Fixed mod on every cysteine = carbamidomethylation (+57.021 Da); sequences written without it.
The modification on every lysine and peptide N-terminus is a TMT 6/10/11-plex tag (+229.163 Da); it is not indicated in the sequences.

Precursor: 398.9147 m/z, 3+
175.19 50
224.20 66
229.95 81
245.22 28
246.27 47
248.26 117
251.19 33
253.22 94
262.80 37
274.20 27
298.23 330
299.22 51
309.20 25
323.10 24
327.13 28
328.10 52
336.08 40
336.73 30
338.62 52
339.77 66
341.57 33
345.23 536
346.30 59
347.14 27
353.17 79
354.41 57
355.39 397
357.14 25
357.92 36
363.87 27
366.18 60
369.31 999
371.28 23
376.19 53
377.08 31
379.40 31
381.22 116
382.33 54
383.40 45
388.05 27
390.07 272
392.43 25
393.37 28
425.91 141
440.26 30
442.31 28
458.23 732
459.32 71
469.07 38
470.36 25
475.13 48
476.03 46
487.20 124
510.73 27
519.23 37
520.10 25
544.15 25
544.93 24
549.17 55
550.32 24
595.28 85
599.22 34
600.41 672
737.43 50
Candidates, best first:
- WALHIVAR (near certain, 99%)
PTMs: only the fixed ones
Elemental formula: C54[13C]4H92N15[15N]O11
Calculated monoisotopic mass: 1193.7236 Da
Matched intensity: 62%
Bonds covered: 5 of 7
Source protein: Importin-8 (IPO8, O15397)
Residues: 264-271
Taxon: Homo sapiens
Neutral mass: 1193.722 Da
Order not shown by the fragments: V6-R8
Ions assigned:
369.31 b_4++
458.23 y_4
600.41 b_3
345.23 y_3
298.23 y_5++
390.07 y_7++
425.91 b_5++
487.20 b_2
381.22 y_7-H2O++
595.28 y_5
229.95 y_4++
737.43 b_4

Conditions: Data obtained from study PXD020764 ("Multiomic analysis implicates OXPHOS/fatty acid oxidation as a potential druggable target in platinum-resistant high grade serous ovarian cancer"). The sample under study is from Homo sapiens. Recorded for this sample: material: cells; health: high grade serous ovarian cancer; extract: acetyl-lysine peptide enrichment (acetylome); multiplexed conditions: cell line pairs (platinum-sensitive and resistant), carboplatin 8 h, 24 h or vehicle, plus bridge channel. For digestion, trypsin was used. The fragmentation method was CID, and the measurements were made on Orbitrap Fusion. Fragment m/z values are accurate only to about 0.5.